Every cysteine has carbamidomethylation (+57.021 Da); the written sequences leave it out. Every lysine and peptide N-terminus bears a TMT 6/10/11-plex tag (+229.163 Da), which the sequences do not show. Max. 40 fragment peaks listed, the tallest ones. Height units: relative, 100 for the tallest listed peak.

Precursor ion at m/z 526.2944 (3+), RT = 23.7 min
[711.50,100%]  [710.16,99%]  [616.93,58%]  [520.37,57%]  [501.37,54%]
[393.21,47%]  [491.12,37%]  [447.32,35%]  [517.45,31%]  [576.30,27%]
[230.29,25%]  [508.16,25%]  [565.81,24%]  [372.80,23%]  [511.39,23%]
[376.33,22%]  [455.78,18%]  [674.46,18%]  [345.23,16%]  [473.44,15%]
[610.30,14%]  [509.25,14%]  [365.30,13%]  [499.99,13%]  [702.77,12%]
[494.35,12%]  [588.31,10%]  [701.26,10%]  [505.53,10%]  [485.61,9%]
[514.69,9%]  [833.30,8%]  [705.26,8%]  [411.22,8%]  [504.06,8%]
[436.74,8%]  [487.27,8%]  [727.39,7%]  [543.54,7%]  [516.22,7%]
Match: DGVSRQEEAK (very high)
Mods: only the fixed ones | Elemental formula: C60[13C]8H115N17[15N]2O23 | Monoisotopic mass: 1575.8622 Da | Error: -0.5 ppm | Intensity explained: 36% | Backbone bonds with an ion: 7 of 9 | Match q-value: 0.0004 | Observed mass: 1575.861 Da | Residues whose order the peaks leave open: G2-S4
Peak assignments: 616.93 y9++, 520.37 precursor-H2O+++, 501.37 b7++ or b3+, 447.32 y2+, 576.30 y3+, 565.81 b8++, 372.80 b5++, 376.33 y1+, 345.23 b1+, 588.31 b4+, 436.74 b6++, 727.39 b5-NH3+

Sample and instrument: Sample source (organism): Mus musculus. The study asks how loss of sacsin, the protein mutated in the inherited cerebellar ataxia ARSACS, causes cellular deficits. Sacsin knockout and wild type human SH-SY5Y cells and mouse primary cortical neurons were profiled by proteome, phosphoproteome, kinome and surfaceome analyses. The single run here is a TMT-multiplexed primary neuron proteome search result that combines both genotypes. Enzymatic digestion was performed using trypsin. Peptides were fragmented with CID. Expect fragment mass errors of up to 0.5 m/z.